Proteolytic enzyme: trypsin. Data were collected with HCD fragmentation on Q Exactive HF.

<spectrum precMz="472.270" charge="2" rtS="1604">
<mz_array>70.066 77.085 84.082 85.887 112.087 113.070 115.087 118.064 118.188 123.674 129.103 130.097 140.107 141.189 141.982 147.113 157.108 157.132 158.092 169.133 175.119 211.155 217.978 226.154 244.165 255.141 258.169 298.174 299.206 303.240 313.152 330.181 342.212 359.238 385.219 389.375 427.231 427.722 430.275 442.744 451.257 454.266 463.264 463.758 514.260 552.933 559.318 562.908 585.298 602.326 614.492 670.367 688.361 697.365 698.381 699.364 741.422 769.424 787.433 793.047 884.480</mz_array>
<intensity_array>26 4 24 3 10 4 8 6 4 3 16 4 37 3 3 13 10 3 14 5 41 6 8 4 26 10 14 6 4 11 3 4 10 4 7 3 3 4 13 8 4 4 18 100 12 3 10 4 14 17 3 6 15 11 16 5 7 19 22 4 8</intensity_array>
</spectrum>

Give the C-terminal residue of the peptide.
That is arginine (R).

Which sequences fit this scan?
RVEEAK[Propionyl]R (prob. 90%)

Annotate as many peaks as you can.
112.087 [immonium R-NH3]; 157.108 [y1-H2O]; 158.092 [y1-NH3]; 175.119 [y1]; 342.212 [y2-NH3]; 359.238 [y2]; 385.219 [b3]; 430.275 [y3]; 463.264 [precursor-H2O++]; 463.758 [precursor-NH3++]; 514.260 [b4]; 559.318 [y4]; 585.298 [b5]; 688.361 [y5]; 741.422 [a6]; 769.424 [b6]; 787.433 [y6]

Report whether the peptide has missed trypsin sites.
1 found, after R1.

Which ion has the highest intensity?
The peak at m/z 463.758 belongs to precursor-NH3++, i.e. the whole peptide after loss of ammonia.

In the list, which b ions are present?
b3, b4, b5 and b6.

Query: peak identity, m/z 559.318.
Identity of m/z 559.318: y4 - the last 4 residues (EAKR), charge 1+.